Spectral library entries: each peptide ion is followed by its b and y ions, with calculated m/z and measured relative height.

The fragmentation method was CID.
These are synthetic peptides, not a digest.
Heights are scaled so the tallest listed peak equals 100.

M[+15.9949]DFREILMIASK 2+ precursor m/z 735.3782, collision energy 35
m/z=234.1448 | rel_int=28.7 | ion=y2,
m/z=263.0696 | rel_int=1.7 | ion=b2,
m/z=305.1819 | rel_int=32.4 | ion=y3,
m/z=388.2409 | rel_int=9.2 | ion=y7++,
m/z=404.6866 | rel_int=4.4 | ion=b6++,
m/z=410.1380 | rel_int=4.4 | ion=b3,
m/z=418.2660 | rel_int=25.9 | ion=y4,
m/z=461.2286 | rel_int=20.6 | ion=b7++,
m/z=526.7488 | rel_int=44.4 | ion=b8++,
m/z=549.3065 | rel_int=9.1 | ion=y5,
m/z=566.2391 | rel_int=9.5 | ion=b4,
m/z=583.2908 | rel_int=22.9 | ion=b9++,
m/z=604.3470 | rel_int=26.6 | ion=y10++,
m/z=618.8094 | rel_int=8.9 | ion=b10++,
m/z=662.3254 | rel_int=22.1 | ion=b11++,
m/z=662.3906 | rel_int=22.1 | ion=y6,
m/z=775.4746 | rel_int=4.9 | ion=y7,
m/z=808.3658 | rel_int=20.2 | ion=b6,
m/z=904.5172 | rel_int=13.5 | ion=y8,
m/z=921.4499 | rel_int=41.3 | ion=b7,
m/z=1052.4904 | rel_int=79.3 | ion=b8,
m/z=1060.6183 | rel_int=6.0 | ion=y9,
m/z=1165.5745 | rel_int=53.3 | ion=b9,
m/z=1207.6868 | rel_int=1.5 | ion=y10,
m/z=1236.6116 | rel_int=100.0 | ion=b10,
m/z=1322.7137 | rel_int=4.7 | ion=y11,
m/z=1323.6436 | rel_int=46.4 | ion=b11

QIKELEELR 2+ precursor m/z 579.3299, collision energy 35
m/z=175.1190 | rel_int=14.1 | ion=y1,
m/z=242.1499 | rel_int=9.0 | ion=b2,
m/z=250.1474 | rel_int=1.1 | ion=b4++,
m/z=288.2030 | rel_int=100.0 | ion=y2,
m/z=306.6894 | rel_int=0.9 | ion=b5++,
m/z=330.1898 | rel_int=4.0 | ion=y5++,
m/z=370.2449 | rel_int=6.0 | ion=b3,
m/z=371.2107 | rel_int=5.7 | ion=b6++,
m/z=417.2456 | rel_int=42.3 | ion=y3,
m/z=435.7320 | rel_int=9.5 | ion=b7++,
m/z=458.7585 | rel_int=25.8 | ion=y7++,
m/z=492.2740 | rel_int=4.3 | ion=b8++,
m/z=515.3006 | rel_int=22.1 | ion=y8++,
m/z=546.2882 | rel_int=29.1 | ion=y4,
m/z=612.3715 | rel_int=12.6 | ion=b5,
m/z=659.3723 | rel_int=43.0 | ion=y5,
m/z=741.4141 | rel_int=8.6 | ion=b6,
m/z=788.4149 | rel_int=46.6 | ion=y6,
m/z=870.4567 | rel_int=27.0 | ion=b7,
m/z=916.5098 | rel_int=47.1 | ion=y7,
m/z=983.5408 | rel_int=10.2 | ion=b8,
m/z=1029.5939 | rel_int=0.2 | ion=y8

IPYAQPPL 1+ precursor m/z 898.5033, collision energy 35
m/z=326.2074 | rel_int=29.1 | ion=y3,
m/z=374.2074 | rel_int=2.4 | ion=b3,
m/z=445.2445 | rel_int=4.5 | ion=b4,
m/z=454.2660 | rel_int=2.0 | ion=y4,
m/z=525.3031 | rel_int=0.4 | ion=y5,
m/z=573.3031 | rel_int=100.0 | ion=b5,
m/z=670.3559 | rel_int=8.8 | ion=b6,
m/z=688.3665 | rel_int=0.8 | ion=y6,
m/z=767.4086 | rel_int=1.7 | ion=b7,
m/z=785.4192 | rel_int=3.9 | ion=y7

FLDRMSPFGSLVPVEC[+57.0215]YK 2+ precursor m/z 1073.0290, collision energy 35
m/z=310.1761 | rel_int=1.0 | ion=y2,
m/z=376.1867 | rel_int=0.2 | ion=b3,
m/z=470.2068 | rel_int=8.0 | ion=y3,
m/z=532.2878 | rel_int=1.6 | ion=b4,
m/z=547.7812 | rel_int=0.3 | ion=y9++,
m/z=576.2919 | rel_int=0.1 | ion=y10++,
m/z=599.2494 | rel_int=6.6 | ion=y4,
m/z=626.3132 | rel_int=0.5 | ion=b11++,
m/z=663.3283 | rel_int=1.5 | ion=b5,
m/z=675.8474 | rel_int=0.9 | ion=b12++,
m/z=698.3178 | rel_int=3.0 | ion=y5,
m/z=698.3525 | rel_int=3.0 | ion=y12++,
m/z=724.3738 | rel_int=0.4 | ion=b13++,
m/z=750.3604 | rel_int=6.4 | ion=b6,
m/z=795.3705 | rel_int=81.1 | ion=y6,
m/z=807.3887 | rel_int=0.3 | ion=y14++,
m/z=838.4293 | rel_int=0.4 | ion=b15++,
m/z=847.4131 | rel_int=0.6 | ion=b7,
m/z=885.4393 | rel_int=17.5 | ion=y15++,
m/z=894.4390 | rel_int=7.3 | ion=y7,
m/z=942.9528 | rel_int=3.7 | ion=y16++,
m/z=994.4815 | rel_int=4.2 | ion=b8,
m/z=999.4948 | rel_int=1.7 | ion=y17++,
m/z=999.9763 | rel_int=1.7 | ion=b17++,
m/z=1007.5230 | rel_int=3.2 | ion=y8,
m/z=1051.5029 | rel_int=5.8 | ion=b9,
m/z=1094.5551 | rel_int=1.4 | ion=y9,
m/z=1138.5350 | rel_int=2.8 | ion=b10,
m/z=1151.5765 | rel_int=2.6 | ion=y10,
m/z=1251.6190 | rel_int=10.1 | ion=b11,
m/z=1350.6875 | rel_int=100.0 | ion=b12,
m/z=1395.6978 | rel_int=5.2 | ion=y12,
m/z=1447.7402 | rel_int=1.1 | ion=b13,
m/z=1482.7297 | rel_int=1.7 | ion=y13,
m/z=1546.8086 | rel_int=7.1 | ion=b14,
m/z=1613.7703 | rel_int=0.8 | ion=y14,
m/z=1675.8512 | rel_int=8.0 | ion=b15,
m/z=1769.8713 | rel_int=0.2 | ion=y15,
m/z=1835.8818 | rel_int=1.4 | ion=b16

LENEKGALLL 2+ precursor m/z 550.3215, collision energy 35
m/z=243.1339 | rel_int=14.2 | ion=b2,
m/z=245.1860 | rel_int=17.9 | ion=y2,
m/z=307.6609 | rel_int=0.1 | ion=b5++,
m/z=336.1716 | rel_int=0.1 | ion=b6++,
m/z=357.1768 | rel_int=2.7 | ion=b3,
m/z=358.2700 | rel_int=2.9 | ion=y3,
m/z=372.2367 | rel_int=4.1 | ion=y7++,
m/z=428.2322 | rel_int=11.8 | ion=b8++,
m/z=429.2582 | rel_int=1.7 | ion=y8++,
m/z=429.3072 | rel_int=1.7 | ion=y4,
m/z=484.7742 | rel_int=100.0 | ion=b9++,
m/z=486.2195 | rel_int=10.2 | ion=b4,
m/z=486.3286 | rel_int=10.2 | ion=y5,
m/z=493.7795 | rel_int=1.9 | ion=y9++,
m/z=614.3144 | rel_int=12.5 | ion=b5,
m/z=614.4236 | rel_int=12.5 | ion=y6,
m/z=671.3359 | rel_int=0.8 | ion=b6,
m/z=742.3730 | rel_int=9.9 | ion=b7,
m/z=743.4662 | rel_int=6.3 | ion=y7,
m/z=855.4570 | rel_int=60.1 | ion=b8,
m/z=857.5091 | rel_int=38.0 | ion=y8,
m/z=968.5411 | rel_int=27.7 | ion=b9,
m/z=986.5517 | rel_int=1.8 | ion=y9

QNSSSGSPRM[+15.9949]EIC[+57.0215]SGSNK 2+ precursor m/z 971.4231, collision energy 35
m/z=330.1408 | rel_int=7.2 | ion=b3,
m/z=348.1878 | rel_int=9.6 | ion=y3,
m/z=405.2092 | rel_int=21.7 | ion=y4,
m/z=417.1729 | rel_int=1.8 | ion=b4,
m/z=451.2097 | rel_int=9.6 | ion=b9++,
m/z=492.2412 | rel_int=34.8 | ion=y5,
m/z=504.2049 | rel_int=5.5 | ion=b5,
m/z=521.2206 | rel_int=0.8 | ion=y9++,
m/z=561.2263 | rel_int=2.8 | ion=b6,
m/z=647.7975 | rel_int=23.5 | ion=y11++,
m/z=648.2584 | rel_int=23.5 | ion=b7,
m/z=652.2719 | rel_int=79.7 | ion=y6,
m/z=691.3136 | rel_int=3.1 | ion=y12++,
m/z=719.8243 | rel_int=14.6 | ion=y13++,
m/z=725.8061 | rel_int=2.9 | ion=b13++,
m/z=763.3403 | rel_int=24.8 | ion=y14++,
m/z=765.3560 | rel_int=64.5 | ion=y7,
m/z=769.3221 | rel_int=4.0 | ion=b14++,
m/z=797.8328 | rel_int=7.3 | ion=b15++,
m/z=806.8563 | rel_int=41.0 | ion=y15++,
m/z=841.3489 | rel_int=35.0 | ion=b16++,
m/z=850.3723 | rel_int=71.8 | ion=y16++,
m/z=894.3986 | rel_int=22.0 | ion=y8,
m/z=898.3704 | rel_int=69.3 | ion=b17++,
m/z=901.4122 | rel_int=29.0 | ion=b9,
m/z=907.3938 | rel_int=100.0 | ion=y17++,
m/z=1041.4340 | rel_int=5.6 | ion=y9,
m/z=1048.4476 | rel_int=12.7 | ion=b10,
m/z=1177.4902 | rel_int=34.6 | ion=b11,
m/z=1197.5350 | rel_int=4.7 | ion=y10,
m/z=1290.5743 | rel_int=54.1 | ion=b12,
m/z=1294.5879 | rel_int=82.1 | ion=y11,
m/z=1381.6199 | rel_int=9.0 | ion=y12,
m/z=1438.6414 | rel_int=21.3 | ion=y13,
m/z=1450.6050 | rel_int=24.3 | ion=b13,
m/z=1525.6733 | rel_int=10.4 | ion=y14,
m/z=1537.6370 | rel_int=13.8 | ion=b14,
m/z=1594.6584 | rel_int=13.9 | ion=b15,
m/z=1612.7053 | rel_int=9.1 | ion=y15,
m/z=1681.6904 | rel_int=17.0 | ion=b16,
m/z=1699.7374 | rel_int=3.9 | ion=y16,
m/z=1795.7334 | rel_int=1.2 | ion=b17,
m/z=1813.7804 | rel_int=4.8 | ion=y17

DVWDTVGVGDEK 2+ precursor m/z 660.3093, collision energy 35
m/z=215.1026 | rel_int=4.5 | ion=b2,
m/z=276.1554 | rel_int=5.7 | ion=y2,
m/z=391.1823 | rel_int=16.8 | ion=y3,
m/z=401.1819 | rel_int=6.3 | ion=b3,
m/z=448.2038 | rel_int=54.2 | ion=y4,
m/z=460.2220 | rel_int=0.2 | ion=y9++,
m/z=516.2089 | rel_int=8.3 | ion=b4,
m/z=547.2722 | rel_int=11.7 | ion=y5,
m/z=553.2617 | rel_int=100.0 | ion=y10++,
m/z=602.7958 | rel_int=1.5 | ion=y11++,
m/z=604.2937 | rel_int=59.0 | ion=y6,
m/z=617.2566 | rel_int=12.8 | ion=b5,
m/z=703.3621 | rel_int=14.5 | ion=y7,
m/z=716.3250 | rel_int=21.9 | ion=b6,
m/z=773.3464 | rel_int=11.5 | ion=b7,
m/z=804.4098 | rel_int=17.2 | ion=y8,
m/z=872.4149 | rel_int=42.6 | ion=b8,
m/z=919.4367 | rel_int=24.4 | ion=y9,
m/z=929.4363 | rel_int=16.0 | ion=b9,
m/z=1044.4633 | rel_int=4.2 | ion=b10,
m/z=1105.5160 | rel_int=22.3 | ion=y10,
m/z=1173.5059 | rel_int=1.8 | ion=b11